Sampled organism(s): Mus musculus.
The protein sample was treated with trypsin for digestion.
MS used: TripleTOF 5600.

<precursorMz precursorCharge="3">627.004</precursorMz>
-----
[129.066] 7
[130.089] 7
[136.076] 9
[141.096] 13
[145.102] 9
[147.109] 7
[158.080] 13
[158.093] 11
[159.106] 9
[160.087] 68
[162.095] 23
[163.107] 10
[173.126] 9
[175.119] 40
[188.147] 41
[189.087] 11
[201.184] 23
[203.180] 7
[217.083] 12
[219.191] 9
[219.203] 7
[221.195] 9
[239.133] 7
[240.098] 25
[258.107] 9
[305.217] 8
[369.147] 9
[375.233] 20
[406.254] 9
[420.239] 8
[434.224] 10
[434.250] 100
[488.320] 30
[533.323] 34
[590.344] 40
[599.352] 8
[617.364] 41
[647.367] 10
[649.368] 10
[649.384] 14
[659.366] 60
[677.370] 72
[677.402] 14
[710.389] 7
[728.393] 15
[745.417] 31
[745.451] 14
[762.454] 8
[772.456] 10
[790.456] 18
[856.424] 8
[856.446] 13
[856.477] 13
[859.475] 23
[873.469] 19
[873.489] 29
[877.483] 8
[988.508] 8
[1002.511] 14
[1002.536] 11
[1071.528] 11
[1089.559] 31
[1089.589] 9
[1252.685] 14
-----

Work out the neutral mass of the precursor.
1877.990 Da [(m/z − 1.00728) × 3].

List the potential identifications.
[iTRAQ8plex]-EVGSISEQQELTVR [0.99]

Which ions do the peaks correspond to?
175.119 -> y1; 375.233 -> y3; 488.320 -> y4; 617.364 -> y5; 745.417 -> y6; 873.469 -> y7; 1002.511 -> y8; 1089.559 -> y9; 434.250 -> b1; 533.323 -> b2; 590.344 -> b3; 677.370 -> b4; 790.456 -> b5; 877.483 -> b6; 158.093 -> y1-NH3; 599.352 -> y5-H2O; 728.393 -> y6-NH3; 856.446 -> y7-NH3; 1071.528 -> y9-H2O; 659.366 -> b4-H2O; 772.456 -> b5-H2O; 859.475 -> b6-H2O; 988.508 -> b7-H2O; 406.254 -> a1; 240.098 -> EQ-H2O internal; 258.107 -> EQ internal

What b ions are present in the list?
b1, b2, b3, b4, b5 and b6.

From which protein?
Golgin subfamily A member 4 (Golga4, Q91VW5), residues 755 to 768.

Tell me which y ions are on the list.
y1, y3, y4, y5, y6, y7, y8 and y9.

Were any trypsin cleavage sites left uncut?
None.